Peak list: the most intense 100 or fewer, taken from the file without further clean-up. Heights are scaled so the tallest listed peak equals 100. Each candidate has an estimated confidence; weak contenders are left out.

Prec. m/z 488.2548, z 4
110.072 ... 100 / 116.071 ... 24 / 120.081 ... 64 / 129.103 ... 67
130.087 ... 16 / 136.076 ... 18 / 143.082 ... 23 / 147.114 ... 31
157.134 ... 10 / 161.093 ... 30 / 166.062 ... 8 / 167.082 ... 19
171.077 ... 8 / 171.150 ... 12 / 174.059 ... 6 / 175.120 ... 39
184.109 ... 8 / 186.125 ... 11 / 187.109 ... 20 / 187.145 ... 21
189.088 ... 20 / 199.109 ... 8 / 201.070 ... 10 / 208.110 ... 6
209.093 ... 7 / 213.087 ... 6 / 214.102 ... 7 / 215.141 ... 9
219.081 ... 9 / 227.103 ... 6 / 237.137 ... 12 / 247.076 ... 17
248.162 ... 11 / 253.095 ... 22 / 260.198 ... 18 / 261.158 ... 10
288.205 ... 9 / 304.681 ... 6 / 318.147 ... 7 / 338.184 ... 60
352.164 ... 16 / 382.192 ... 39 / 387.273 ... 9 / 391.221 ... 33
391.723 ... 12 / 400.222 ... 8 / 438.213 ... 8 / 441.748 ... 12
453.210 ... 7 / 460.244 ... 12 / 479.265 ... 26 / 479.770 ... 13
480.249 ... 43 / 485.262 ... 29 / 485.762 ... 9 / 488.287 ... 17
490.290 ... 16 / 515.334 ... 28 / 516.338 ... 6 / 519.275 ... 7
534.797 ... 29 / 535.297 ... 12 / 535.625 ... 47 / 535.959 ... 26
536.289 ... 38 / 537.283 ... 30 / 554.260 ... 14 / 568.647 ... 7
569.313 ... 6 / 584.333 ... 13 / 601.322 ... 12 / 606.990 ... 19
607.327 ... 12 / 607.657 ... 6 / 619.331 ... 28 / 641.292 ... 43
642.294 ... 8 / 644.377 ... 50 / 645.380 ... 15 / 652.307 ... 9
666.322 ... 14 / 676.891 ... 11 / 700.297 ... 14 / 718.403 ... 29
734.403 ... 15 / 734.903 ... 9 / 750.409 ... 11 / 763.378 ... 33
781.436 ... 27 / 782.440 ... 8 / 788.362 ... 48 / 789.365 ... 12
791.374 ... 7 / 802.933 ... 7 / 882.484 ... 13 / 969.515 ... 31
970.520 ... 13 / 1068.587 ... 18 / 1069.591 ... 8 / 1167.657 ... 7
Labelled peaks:
immonium H 110.072
y1 175.120
a2 219.081
b2 247.076
y2 288.205
a3 318.147
int DVH 352.164
y3 387.273
y6(2+) 391.221
y6(2+)+i 391.723
int DGKV 400.222
int HDGK 438.213
y7(2+) 441.748
y8(2+) 485.262
y8(2+)+i 485.762
y4 515.334
y4+i 516.338
y9(2+) 534.797
y9(2+)+i 535.297
y14(3+) 535.625
y14(3+)+i 535.959
y14(3+)+2i 536.289
y15(3+) 568.647
y10(2+) 584.333
y16(3+) 606.990
y16(3+)+i 607.327
y16(3+)+2i 607.657
y5 644.377
y5+i 645.380
y12(2+) 676.891
y13(2+) 734.403
y13(2+)+i 734.903
y6 781.436
y6+i 782.440
y14(2+) 802.933
y7 882.484
y8 969.515
y8+i 970.520
y9 1068.587
y9+i 1069.591
y10 1167.657
Sequence: MDVHDGKVVSTHEQVLR (confident)
Chemical formula: C82H136N26O27S
Calculated mass: 1948.9789 Da
Bonds covered: 15 of 16
Specificity: one end was not made by the enzyme
Residues the ladder does not order: G6-K7

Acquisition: Sample origin: Homo sapiens. Sample conditions: material: integrin adhesion complexes from keratinocytes; time: 72 h culture; extract: DTBP-crosslinked integrin adhesion complex isolation, in-gel trypsin digestion. The protease used was trypsin. Instrument = Q Exactive HF.